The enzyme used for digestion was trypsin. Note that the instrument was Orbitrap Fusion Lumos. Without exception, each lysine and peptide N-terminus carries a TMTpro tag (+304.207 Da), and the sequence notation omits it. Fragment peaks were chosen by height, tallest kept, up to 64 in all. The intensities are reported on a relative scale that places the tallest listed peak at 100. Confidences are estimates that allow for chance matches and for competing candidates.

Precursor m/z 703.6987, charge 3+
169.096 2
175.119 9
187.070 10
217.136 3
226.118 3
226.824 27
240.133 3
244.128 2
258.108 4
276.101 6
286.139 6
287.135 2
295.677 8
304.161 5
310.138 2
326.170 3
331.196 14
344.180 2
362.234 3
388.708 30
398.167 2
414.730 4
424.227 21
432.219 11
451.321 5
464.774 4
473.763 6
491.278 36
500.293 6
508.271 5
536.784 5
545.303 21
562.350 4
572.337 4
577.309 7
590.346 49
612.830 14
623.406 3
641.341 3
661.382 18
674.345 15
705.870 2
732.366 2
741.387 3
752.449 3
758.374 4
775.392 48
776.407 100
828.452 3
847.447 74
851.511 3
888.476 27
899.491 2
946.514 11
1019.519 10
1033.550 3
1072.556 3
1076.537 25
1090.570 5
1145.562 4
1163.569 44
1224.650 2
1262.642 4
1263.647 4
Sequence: GEVADAVSGMLTELQER, probability 0.99
PTMs: only the fixed ones; Elemental formula: C82[13C]7H150N22[15N]2O32S; Calculated mass: 2108.0744 Da; Share of listed intensity explained: 75%; Cleavages seen: 16 of 16; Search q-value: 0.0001; Measured neutral mass: 2108.074 Da; Order not shown by the fragments: none
Identified fragments: 776.41 (b5) | 847.45 (b6) | 590.35 (b3) | 775.39 (y6) | 1163.57 (y10) | 491.28 (b2) | 888.48 (y7) | 1076.54 (y9) | 545.30 (y4) | 661.38 (b4) | 674.35 (y5) | 432.22 (y3) | 946.51 (b7) | 187.07 (int AD) | 1019.52 (y8) | 175.12 (y1) | 286.14 (int VAD) | 276.10 (int SGM) | 304.16 (y2) | 1090.57 (b9) | 1145.56 (y10-H2O) | 1263.65 (y11 13C) | 562.35 (a3) | 1262.64 (y11) | 258.11 (int QE) | 758.37 (y6-NH3) | 572.34 (b3-H2O) | 1072.56 (b9-H2O) | 1033.55 (b8) | 326.17 (int LTE-H2O) | 226.12 (int VSG-H2O) | 362.23 (b1) | 344.18 (int LTE) | 244.13 (int VSG) | 287.14 (y2-NH3)